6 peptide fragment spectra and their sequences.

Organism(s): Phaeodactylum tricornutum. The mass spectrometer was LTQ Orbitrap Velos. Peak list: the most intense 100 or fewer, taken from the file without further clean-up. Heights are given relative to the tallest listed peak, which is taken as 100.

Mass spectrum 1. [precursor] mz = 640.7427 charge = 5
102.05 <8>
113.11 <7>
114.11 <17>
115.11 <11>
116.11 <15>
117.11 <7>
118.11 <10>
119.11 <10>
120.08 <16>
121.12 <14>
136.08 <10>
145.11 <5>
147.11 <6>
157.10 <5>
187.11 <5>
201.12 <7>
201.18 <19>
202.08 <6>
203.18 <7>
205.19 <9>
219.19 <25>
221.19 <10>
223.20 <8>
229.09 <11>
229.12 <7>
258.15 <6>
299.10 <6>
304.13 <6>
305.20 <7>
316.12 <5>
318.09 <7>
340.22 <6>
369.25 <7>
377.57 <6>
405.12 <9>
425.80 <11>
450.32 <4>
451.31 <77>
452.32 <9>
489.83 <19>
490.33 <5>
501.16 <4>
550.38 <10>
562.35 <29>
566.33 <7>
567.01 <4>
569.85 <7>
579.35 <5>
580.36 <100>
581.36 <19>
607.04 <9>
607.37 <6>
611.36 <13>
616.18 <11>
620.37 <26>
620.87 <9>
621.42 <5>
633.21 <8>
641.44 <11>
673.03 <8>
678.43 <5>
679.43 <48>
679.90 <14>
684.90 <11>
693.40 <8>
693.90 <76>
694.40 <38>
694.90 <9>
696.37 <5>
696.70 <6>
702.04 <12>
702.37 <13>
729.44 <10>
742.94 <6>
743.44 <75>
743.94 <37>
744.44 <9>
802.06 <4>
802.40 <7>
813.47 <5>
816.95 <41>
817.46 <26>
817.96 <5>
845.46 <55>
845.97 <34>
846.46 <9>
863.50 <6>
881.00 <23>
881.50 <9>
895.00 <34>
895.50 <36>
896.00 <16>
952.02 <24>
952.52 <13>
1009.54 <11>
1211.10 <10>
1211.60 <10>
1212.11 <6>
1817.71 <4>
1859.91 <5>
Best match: [iTRAQ8plex]-K[iTRAQ8plex]IQC[Carbamidomethyl]TFVM[Oxidation]GVNNSSDDVVEK[iTRAQ8plex] as its M+1 isotope
Assignment confidence: 90%
Other candidates: [iTRAQ8plex]-K[iTRAQ8plex]IQC[Carbamidomethyl]TFVM[Oxidation]GVNN[Deamidated]SSDDVVEK[iTRAQ8plex] - 10%
Ions assigned (top candidate):
m/z 580.36: y2
m/z 451.31: y1
m/z 693.90: b6 2+
m/z 743.44: b7 2+
m/z 845.46: b9 2+
m/z 679.43: y3
m/z 816.95: b8 2+
m/z 694.40: b6 2+ iso1
m/z 743.94: b7 2+ iso1
m/z 895.50: b10 2+ iso1
m/z 845.97: b9 2+ iso1
m/z 895.00: b10 2+
m/z 562.35: y2-H2O
m/z 817.46: b8 2+ iso1
m/z 620.37: b5 2+
m/z 952.02: b11 2+
m/z 489.83: b3 2+
m/z 581.36: y2 iso1
m/z 114.11: tag reporter
m/z 896.00: b10 2+ iso2
m/z 116.11: tag reporter
m/z 121.12: tag reporter
m/z 611.36: b5-H2O 2+
m/z 952.52: b11 2+ iso1
m/z 229.09: NN internal
m/z 684.90: b6-H2O 2+
m/z 425.80: b2 2+
m/z 115.11: tag reporter
m/z 119.11: tag reporter
m/z 118.11: tag reporter
m/z 1211.10: b16 2+
m/z 1211.60: b16 2+ iso1
m/z 744.44: b7 2+ iso2
m/z 452.32: y1 iso1
m/z 694.90: b6 2+ iso2
m/z 846.46: b9 2+ iso2
m/z 405.12: SSDD internal
m/z 620.87: b5 2+ iso1
m/z 102.05: Imm-E
m/z 318.09: SDD internal
m/z 201.12: VE-CO internal
m/z 369.25: b1 2+
m/z 569.85: b4 2+
m/z 117.11: tag reporter
m/z 113.11: tag reporter
m/z 229.12: VE internal
m/z 1212.11: b16 2+ iso2
m/z 340.22: y3 2+
m/z 202.08: NS internal
m/z 304.13: VM[Oxidation]G internal
m/z 316.12: NNS internal
m/z 490.33: b3 2+ iso1
m/z 817.96: b8 2+ iso2
m/z 157.10: GV internal

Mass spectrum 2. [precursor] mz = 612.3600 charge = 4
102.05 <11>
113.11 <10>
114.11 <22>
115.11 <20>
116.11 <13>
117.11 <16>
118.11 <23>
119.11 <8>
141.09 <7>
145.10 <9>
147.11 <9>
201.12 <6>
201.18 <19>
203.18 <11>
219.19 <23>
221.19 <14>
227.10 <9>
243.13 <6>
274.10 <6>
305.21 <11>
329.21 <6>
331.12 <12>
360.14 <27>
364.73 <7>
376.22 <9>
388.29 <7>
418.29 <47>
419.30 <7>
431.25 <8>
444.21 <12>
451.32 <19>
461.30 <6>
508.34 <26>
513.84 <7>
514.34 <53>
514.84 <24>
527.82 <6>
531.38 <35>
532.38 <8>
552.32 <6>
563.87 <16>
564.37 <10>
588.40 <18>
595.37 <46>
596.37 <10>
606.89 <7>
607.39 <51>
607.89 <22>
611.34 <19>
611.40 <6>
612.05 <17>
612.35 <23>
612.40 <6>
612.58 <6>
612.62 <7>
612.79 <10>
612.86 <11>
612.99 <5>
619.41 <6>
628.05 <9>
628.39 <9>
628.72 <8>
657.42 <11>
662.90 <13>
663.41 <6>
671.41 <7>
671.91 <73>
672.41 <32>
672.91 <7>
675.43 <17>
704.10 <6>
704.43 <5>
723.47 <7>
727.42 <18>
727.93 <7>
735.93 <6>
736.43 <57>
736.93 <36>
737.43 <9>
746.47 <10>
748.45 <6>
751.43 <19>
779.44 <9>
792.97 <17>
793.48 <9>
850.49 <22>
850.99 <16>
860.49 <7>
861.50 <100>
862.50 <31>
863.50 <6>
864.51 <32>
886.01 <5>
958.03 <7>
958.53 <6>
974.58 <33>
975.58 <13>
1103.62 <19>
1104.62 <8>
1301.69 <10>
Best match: [iTRAQ8plex]-LIGSADLEESVK[iTRAQ8plex]SGK[iTRAQ8plex] as its M+1 isotope
Assignment confidence: 99%
Ions assigned:
m/z 861.50: b6
m/z 671.91: y7 2+
m/z 736.43: y8 2+
m/z 514.34: y4 2+
m/z 607.39: y6 2+
m/z 418.29: b1
m/z 595.37: y3
m/z 736.93: y8 2+ iso1
m/z 531.38: b2
m/z 974.58: b7
m/z 672.41: y7 2+ iso1
m/z 862.50: b6 iso1
m/z 508.34: y2
m/z 514.84: y4 2+ iso1
m/z 118.11: tag reporter
m/z 850.49: y10 2+
m/z 114.11: tag reporter
m/z 607.89: y6 2+ iso1
m/z 115.11: tag reporter
m/z 1103.62: b8
m/z 451.32: y1
m/z 588.40: b3
m/z 727.42: y8-H2O 2+
m/z 792.97: y9 2+
m/z 675.43: b4
m/z 850.99: y10 2+ iso1
m/z 117.11: tag reporter
m/z 563.87: y5 2+
m/z 116.11: tag reporter
m/z 662.90: y7-H2O 2+
m/z 975.58: b7 iso1
m/z 331.12: GSAD internal
m/z 305.21: cleaved tag
m/z 102.05: Imm-E
m/z 657.42: b4-H2O
m/z 564.37: y5 2+ iso1
m/z 1301.69: b10-H2O
m/z 596.37: y3 iso1
m/z 746.47: b5
m/z 113.11: tag reporter
m/z 793.48: y9 2+ iso1
m/z 737.43: y8 2+ iso2
m/z 1104.62: b8 iso1
m/z 532.38: VK[iTRAQ8plex] internal
m/z 119.11: tag reporter
m/z 727.93: y8-H2O 2+ iso1
m/z 958.03: y13 2+
m/z 672.91: y7 2+ iso2
m/z 419.30: b1 iso1
m/z 619.41: SVK[iTRAQ8plex] internal
m/z 243.13: LE internal
m/z 958.53: y13 2+ iso1
m/z 274.10: SAD internal
m/z 863.50: b6 iso2
m/z 663.41: y7-H2O 2+ iso1
m/z 748.45: ESVK[iTRAQ8plex] internal
m/z 886.01: y11 2+

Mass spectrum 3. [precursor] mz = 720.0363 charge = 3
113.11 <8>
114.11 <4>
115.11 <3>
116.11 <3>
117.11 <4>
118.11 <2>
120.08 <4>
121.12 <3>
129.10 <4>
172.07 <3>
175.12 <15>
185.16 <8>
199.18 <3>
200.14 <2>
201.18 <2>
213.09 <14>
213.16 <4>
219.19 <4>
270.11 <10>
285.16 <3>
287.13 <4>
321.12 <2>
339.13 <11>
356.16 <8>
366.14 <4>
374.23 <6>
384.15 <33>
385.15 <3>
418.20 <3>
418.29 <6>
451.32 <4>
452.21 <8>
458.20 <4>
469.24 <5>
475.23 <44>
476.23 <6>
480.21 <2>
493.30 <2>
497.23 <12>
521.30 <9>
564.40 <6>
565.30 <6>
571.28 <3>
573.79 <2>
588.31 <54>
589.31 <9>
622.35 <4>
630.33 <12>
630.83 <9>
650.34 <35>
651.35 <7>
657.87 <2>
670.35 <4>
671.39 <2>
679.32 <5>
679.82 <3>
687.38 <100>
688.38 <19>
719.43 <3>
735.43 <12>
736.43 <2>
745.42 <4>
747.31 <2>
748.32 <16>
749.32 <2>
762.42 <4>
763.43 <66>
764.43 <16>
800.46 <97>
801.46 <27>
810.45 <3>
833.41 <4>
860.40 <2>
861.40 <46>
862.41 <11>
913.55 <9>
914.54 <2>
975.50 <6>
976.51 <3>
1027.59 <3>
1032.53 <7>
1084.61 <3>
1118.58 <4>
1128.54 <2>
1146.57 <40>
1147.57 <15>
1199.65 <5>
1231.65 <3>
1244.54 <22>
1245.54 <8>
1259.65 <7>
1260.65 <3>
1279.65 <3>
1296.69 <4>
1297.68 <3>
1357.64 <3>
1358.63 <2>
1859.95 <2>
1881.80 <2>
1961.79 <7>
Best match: [iTRAQ8plex]-S[Phospho]FELPDGNIIVIGNER as its M+1 isotope
Assignment confidence: 99%
Ions assigned:
m/z 687.38: y6
m/z 800.46: y7
m/z 763.43: b4-H3PO4
m/z 588.31: y5
m/z 861.40: b4
m/z 475.23: y4
m/z 1146.57: b8-H3PO4
m/z 650.34: b3-H3PO4
m/z 384.15: PDGN internal
m/z 801.46: y7 iso1
m/z 1244.54: b8
m/z 688.38: y6 iso1
m/z 764.43: b4-H3PO4 iso1
m/z 748.32: b3
m/z 175.12: y1
m/z 1147.57: b8-H3PO4 iso1
m/z 213.09: PD internal
m/z 497.23: PDGNI internal
m/z 862.41: b4 iso1
m/z 270.11: PDG internal
m/z 521.30: b2-H3PO4
m/z 913.55: y8
m/z 589.31: y5 iso1
m/z 113.11: tag reporter
m/z 185.16: IV-CO internal
m/z 1245.54: b8 iso1
m/z 1259.65: b9-H3PO4
m/z 651.35: b3-H3PO4 iso1
m/z 1032.53: b7-H3PO4
m/z 975.50: b6-H3PO4
m/z 476.23: y4 iso1
m/z 1199.65: y11
m/z 1296.69: y12
m/z 213.16: IV internal
m/z 117.11: tag reporter
m/z 670.35: y6-NH3
m/z 458.20: y4-NH3
m/z 114.11: tag reporter
m/z 833.41: a4
m/z 287.13: y2-NH3
m/z 571.28: y5-NH3
m/z 1357.64: b9
m/z 1260.65: b9-H3PO4 iso1
m/z 121.12: tag reporter
m/z 385.15: PDGN internal iso1
m/z 116.11: tag reporter
m/z 418.20: y3
m/z 172.07: GN internal
m/z 115.11: tag reporter
m/z 1297.68: y12 iso1
m/z 1279.65: y12-NH3
m/z 976.51: b6-H3PO4 iso1
m/z 285.16: GNI internal
m/z 1027.59: y9
m/z 1084.61: y10
m/z 1358.63: b9 iso1
m/z 118.11: tag reporter
m/z 914.54: y8 iso1
m/z 749.32: b3 iso1

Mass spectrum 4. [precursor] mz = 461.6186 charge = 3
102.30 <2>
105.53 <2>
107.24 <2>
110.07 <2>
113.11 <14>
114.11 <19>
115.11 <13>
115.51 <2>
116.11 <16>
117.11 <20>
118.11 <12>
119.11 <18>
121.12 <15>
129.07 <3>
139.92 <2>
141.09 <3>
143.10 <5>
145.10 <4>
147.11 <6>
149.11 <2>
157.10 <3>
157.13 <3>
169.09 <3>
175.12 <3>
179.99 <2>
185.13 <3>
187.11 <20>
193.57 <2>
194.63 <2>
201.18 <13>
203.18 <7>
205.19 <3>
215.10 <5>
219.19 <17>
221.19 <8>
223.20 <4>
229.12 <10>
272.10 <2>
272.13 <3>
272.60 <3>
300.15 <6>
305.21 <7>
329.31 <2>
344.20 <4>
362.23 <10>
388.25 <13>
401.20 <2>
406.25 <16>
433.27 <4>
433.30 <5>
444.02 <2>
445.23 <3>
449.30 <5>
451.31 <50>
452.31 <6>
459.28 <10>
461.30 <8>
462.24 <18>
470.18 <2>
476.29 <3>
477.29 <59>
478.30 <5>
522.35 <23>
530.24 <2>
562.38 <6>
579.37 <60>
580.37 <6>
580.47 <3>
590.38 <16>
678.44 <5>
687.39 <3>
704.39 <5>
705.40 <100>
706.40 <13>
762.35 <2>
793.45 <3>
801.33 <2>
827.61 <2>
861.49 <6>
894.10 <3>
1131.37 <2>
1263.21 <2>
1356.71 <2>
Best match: [iTRAQ8plex]-TAIDVGAK[iTRAQ8plex]
Assignment confidence: 99%
Ions assigned:
m/z 705.40: b4
m/z 579.37: y3
m/z 477.29: b2
m/z 451.31: y1
m/z 522.35: y2
m/z 117.11: tag reporter
m/z 187.11: DV-CO internal
m/z 114.11: tag reporter
m/z 119.11: tag reporter
m/z 590.38: b3
m/z 406.25: b1
m/z 116.11: tag reporter
m/z 121.12: tag reporter
m/z 113.11: tag reporter
m/z 115.11: tag reporter
m/z 706.40: b4 iso1
m/z 118.11: tag reporter
m/z 229.12: ID internal
m/z 459.28: b2-H2O
m/z 305.21: cleaved tag
m/z 300.15: AID internal
m/z 861.49: b6
m/z 452.31: y1 iso1
m/z 580.37: y3 iso1
m/z 562.38: a3
m/z 449.30: a2
m/z 678.44: y4
m/z 433.30: y1-H2O
m/z 478.30: b2 iso1
m/z 215.10: DV internal
m/z 157.13: AI-CO internal
m/z 687.39: b4-H2O
m/z 157.10: VG internal
m/z 129.07: GA internal
m/z 185.13: AI internal
m/z 272.13: DVG internal

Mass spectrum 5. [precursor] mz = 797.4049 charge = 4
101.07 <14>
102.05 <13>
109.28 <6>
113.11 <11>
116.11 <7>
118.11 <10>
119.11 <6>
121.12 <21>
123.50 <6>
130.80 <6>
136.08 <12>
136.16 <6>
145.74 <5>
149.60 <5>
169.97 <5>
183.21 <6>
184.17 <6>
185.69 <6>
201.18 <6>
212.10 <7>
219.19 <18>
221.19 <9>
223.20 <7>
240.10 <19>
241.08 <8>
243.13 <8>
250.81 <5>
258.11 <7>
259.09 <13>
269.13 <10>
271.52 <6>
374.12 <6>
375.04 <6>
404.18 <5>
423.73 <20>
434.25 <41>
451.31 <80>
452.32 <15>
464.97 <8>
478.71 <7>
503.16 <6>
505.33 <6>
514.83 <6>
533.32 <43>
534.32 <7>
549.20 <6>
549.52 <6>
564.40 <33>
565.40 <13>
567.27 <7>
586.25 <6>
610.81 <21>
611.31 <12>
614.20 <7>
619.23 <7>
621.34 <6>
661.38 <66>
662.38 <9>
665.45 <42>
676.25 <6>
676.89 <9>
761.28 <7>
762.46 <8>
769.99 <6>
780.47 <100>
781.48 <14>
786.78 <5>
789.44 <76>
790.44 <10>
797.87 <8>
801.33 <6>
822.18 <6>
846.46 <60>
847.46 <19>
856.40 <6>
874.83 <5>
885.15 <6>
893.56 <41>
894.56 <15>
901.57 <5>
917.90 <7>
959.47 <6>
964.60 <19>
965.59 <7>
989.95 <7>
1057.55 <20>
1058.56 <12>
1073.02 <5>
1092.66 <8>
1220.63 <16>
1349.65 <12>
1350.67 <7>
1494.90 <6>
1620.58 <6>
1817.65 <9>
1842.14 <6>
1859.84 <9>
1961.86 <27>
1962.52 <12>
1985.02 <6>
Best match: [iTRAQ8plex]-EVQQGPNYEDEEELEQAIDTIK[iTRAQ8plex] as its M+1 isotope
Assignment confidence: 99%
Ions assigned:
m/z 780.47: y4
m/z 451.31: y1
m/z 789.44: b4
m/z 661.38: b3
m/z 846.46: b5
m/z 533.32: b2
m/z 665.45: y3
m/z 434.25: b1
m/z 893.56: y5
m/z 564.40: y2
m/z 121.12: tag reporter
m/z 1057.55: b7
m/z 847.46: b5 iso1
m/z 240.10: EQ-H2O internal
m/z 964.60: y6
m/z 1220.63: b8
m/z 452.32: y1 iso1
m/z 894.56: y5 iso1
m/z 101.07: Imm-Q
m/z 781.48: y4 iso1
m/z 259.09: EE internal
m/z 102.05: Imm-E
m/z 565.40: y2 iso1
m/z 1349.65: b9
m/z 1058.56: b7 iso1
m/z 136.08: Imm-Y
m/z 113.11: tag reporter
m/z 790.44: b4 iso1
m/z 118.11: tag reporter
m/z 269.13: GPN internal
m/z 662.38: b3 iso1
m/z 241.08: EE-H2O internal
m/z 1092.66: y7
m/z 762.46: y4-H2O
m/z 243.13: EL internal
m/z 965.59: y6 iso1
m/z 619.23: PNYED internal
m/z 534.32: b2 iso1
m/z 116.11: tag reporter
m/z 258.11: EQ internal
m/z 1350.67: b9 iso1
m/z 212.10: PN internal
m/z 374.12: EDE internal
m/z 503.16: EDEE internal
m/z 505.33: a2
m/z 119.11: tag reporter

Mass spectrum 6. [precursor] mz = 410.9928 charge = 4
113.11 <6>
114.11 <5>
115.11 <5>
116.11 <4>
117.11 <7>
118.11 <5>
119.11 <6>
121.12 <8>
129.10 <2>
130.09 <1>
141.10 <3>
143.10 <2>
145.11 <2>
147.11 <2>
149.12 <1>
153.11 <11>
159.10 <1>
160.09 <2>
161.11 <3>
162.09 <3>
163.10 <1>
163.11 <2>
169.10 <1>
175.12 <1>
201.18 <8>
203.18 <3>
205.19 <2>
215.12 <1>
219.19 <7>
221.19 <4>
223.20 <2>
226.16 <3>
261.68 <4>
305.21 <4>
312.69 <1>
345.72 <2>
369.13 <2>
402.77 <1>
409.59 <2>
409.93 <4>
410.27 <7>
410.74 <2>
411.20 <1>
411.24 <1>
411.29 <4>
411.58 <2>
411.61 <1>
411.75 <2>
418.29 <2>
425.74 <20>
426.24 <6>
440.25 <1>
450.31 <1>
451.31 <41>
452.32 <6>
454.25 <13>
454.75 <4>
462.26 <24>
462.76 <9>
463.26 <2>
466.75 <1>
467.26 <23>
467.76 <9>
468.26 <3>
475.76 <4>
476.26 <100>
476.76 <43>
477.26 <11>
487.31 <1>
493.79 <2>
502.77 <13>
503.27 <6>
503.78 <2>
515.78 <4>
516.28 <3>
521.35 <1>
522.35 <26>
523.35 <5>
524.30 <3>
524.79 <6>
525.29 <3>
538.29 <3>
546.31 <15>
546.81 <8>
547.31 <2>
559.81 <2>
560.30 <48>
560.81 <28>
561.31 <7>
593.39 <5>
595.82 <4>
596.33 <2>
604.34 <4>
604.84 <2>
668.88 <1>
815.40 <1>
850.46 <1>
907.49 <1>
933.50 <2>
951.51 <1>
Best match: [iTRAQ8plex]-M[Oxidation]LLIC[Carbamidomethyl]PAAK[iTRAQ8plex]
Assignment confidence: 90%
Ions assigned:
m/z 451.31: y1
m/z 522.35: y2
m/z 425.74: y5 2+
m/z 121.12: tag reporter
m/z 117.11: tag reporter
m/z 119.11: tag reporter
m/z 452.32: y1 iso1
m/z 426.24: y5 2+ iso1
m/z 113.11: tag reporter
m/z 115.11: tag reporter
m/z 593.39: y3
m/z 523.35: y2 iso1
m/z 114.11: tag reporter
m/z 118.11: tag reporter
m/z 261.68: y2 2+
m/z 116.11: tag reporter
m/z 305.21: cleaved tag
m/z 226.16: y1 2+
m/z 345.72: y4 2+
m/z 933.50: b5-H2O
m/z 951.51: b5
m/z 850.46: y5